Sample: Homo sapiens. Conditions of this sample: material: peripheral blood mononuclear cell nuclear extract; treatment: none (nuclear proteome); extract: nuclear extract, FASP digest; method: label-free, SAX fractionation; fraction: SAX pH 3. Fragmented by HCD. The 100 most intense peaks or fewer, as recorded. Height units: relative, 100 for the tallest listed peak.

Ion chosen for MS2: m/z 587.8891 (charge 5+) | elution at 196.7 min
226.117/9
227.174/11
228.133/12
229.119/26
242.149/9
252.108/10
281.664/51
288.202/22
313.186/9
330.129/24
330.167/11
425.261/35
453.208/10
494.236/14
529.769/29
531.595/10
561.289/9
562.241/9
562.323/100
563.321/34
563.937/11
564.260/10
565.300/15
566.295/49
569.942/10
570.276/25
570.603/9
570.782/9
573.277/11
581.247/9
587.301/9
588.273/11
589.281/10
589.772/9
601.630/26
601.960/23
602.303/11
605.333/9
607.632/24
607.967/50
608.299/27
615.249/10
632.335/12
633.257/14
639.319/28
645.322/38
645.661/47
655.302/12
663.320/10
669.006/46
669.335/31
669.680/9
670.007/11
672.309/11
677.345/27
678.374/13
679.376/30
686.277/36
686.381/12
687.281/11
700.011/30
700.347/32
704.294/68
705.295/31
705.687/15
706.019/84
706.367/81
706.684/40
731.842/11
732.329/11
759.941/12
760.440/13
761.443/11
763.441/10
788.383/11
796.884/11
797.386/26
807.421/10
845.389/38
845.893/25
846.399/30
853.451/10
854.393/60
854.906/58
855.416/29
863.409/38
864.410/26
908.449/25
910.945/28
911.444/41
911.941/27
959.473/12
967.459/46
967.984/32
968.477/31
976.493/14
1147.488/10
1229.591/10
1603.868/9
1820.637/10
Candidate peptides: {"MGSVEEAVQALIDLHNHDLGEN[Deamidated]HHLR": "99%"}
Calculated mass: 2934.4043 Da
Error: +1.7 ppm
Share of listed intensity explained: 47%
Bonds covered: 14 of 25
Taxon: Homo sapiens
Neutral mass: 2934.409 Da
Residues the ladder does not order: M1-E6, V8-Q9, L14-H15, N16-D18, G20-E21, L25-R26
Fragment annotation:
281.664 y4(2+)
288.202 y2
313.186 QAL internal
330.129 EEA internal
425.261 y3
531.595 y13(3+)
562.323 y4
569.942 y14(3+)
607.632 y15(3+)
607.967 y15(3+) 13C
608.299 y15(3+) 13C2
615.249 b6-H2O
633.257 b6
645.322 y16(3+)
645.661 y16(3+) 13C
669.006 y17(3+)
669.335 y17(3+) 13C
677.345 y5
686.277 b7-H2O
687.281 b7-H2O 13C
704.294 b7
705.295 b7 13C
731.842 y12-NH3(2+)
788.383 y6-H2O
796.884 y13(2+)
797.386 b15(2+)
845.389 y7-H2O
846.399 y7-H2O 13C
854.393 y14(2+)
863.409 y7
864.410 y7 13C
910.945 y15(2+)
911.444 y15(2+) 13C
911.941 y15(2+) 13C2
959.473 y8-NH3
976.493 y8